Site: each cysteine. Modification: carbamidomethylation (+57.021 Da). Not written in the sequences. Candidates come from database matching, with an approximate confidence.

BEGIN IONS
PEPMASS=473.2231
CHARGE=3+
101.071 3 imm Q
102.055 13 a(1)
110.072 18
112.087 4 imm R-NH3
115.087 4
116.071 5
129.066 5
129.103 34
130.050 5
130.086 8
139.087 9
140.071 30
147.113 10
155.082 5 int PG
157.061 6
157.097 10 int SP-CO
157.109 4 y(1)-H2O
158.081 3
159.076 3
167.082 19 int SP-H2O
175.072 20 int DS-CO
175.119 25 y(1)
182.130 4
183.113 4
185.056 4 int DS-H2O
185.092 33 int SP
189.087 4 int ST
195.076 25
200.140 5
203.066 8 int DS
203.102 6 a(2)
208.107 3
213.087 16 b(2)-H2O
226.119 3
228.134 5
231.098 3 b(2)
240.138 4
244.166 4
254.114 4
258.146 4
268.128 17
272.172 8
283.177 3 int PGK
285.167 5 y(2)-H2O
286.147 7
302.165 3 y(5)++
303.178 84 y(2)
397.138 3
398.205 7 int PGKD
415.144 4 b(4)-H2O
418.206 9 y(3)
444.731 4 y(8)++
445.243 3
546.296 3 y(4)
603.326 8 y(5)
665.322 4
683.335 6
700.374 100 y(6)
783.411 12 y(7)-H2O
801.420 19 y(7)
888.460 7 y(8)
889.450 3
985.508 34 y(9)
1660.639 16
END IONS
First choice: ETDSPSTPGKDQR (99%)
PTMs: none | Formula: C56H92N18O25 | Monoisotopic mass: 1416.6481 Da | Bond coverage: 10 of 12 | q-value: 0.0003 | Protein: Retinoic acid-induced protein 1 (RAI1, Q7Z5J4) | Measured neutral mass: 1416.647 Da | Residues the ladder does not order: E1-T2, D3-S4

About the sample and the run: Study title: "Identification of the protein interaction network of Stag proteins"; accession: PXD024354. The origin of the sample is Homo sapiens. The study maps chromatin-bound STAG1 (SA1) interaction partners in HCT116 cells with and without acute auxin-induced RAD21 (cohesin) degradation. SA1 immunoprecipitations from untreated, auxin-treated, control siRNA and SA1 siRNA cells, plus IgG mock pulldowns, were compared by label-free quantification in three biological replicates. Recorded for this sample: strain: HCT116 RAD21-mAID-mClover OsTIR1; material: chromatin-bound protein immunoprecipitate. The proteins were cleaved with trypsin. Mass spectrometer: Q Exactive. Fragment m/z values are singly charged equivalents where a charge could be assigned, and as recorded otherwise.